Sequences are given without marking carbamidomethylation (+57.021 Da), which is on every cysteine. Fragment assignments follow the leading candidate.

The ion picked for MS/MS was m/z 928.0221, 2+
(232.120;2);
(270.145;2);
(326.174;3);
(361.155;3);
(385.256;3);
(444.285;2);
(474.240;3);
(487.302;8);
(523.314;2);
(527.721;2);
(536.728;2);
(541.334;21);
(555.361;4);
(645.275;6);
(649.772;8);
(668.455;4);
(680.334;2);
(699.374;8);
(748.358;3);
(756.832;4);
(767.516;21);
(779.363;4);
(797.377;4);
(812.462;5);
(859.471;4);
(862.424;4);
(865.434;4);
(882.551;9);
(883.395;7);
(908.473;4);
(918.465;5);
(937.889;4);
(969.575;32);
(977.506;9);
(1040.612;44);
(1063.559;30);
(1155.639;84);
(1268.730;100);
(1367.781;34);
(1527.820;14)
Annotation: {"y3": 385.26, "y5": 555.36, "y6": 668.46, "y7": 767.52, "y8": 882.55, "y9": 969.58, "y10": 1040.61, "y11": 1155.64, "y12": 1268.73, "y13": 1367.78, "y14": 1527.82, "TCV internal": 361.16, "LTCV internal": 474.24}
Candidates:
1. LLTCVLDASDVLAVLPR: confident
PTMs: only the fixed ones | Monoisotopic mass: 1854.0285 Da | Matched intensity: 69% | Cleavages seen: 11 of 16 | Protein match: HEAT repeat-containing protein 1 (BN1205_095120, B6KAG9) | Organism: Toxoplasma gondii | Precursor neutral mass: 1854.030 Da | Residues whose order the peaks leave open: L1-T3, A13-V14, L15-R17

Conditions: Species listed for the study: Homo sapiens and Toxoplasma gondii RH. Digestion of the proteins employed trypsin. Mass spectrometer used: Q Exactive HF.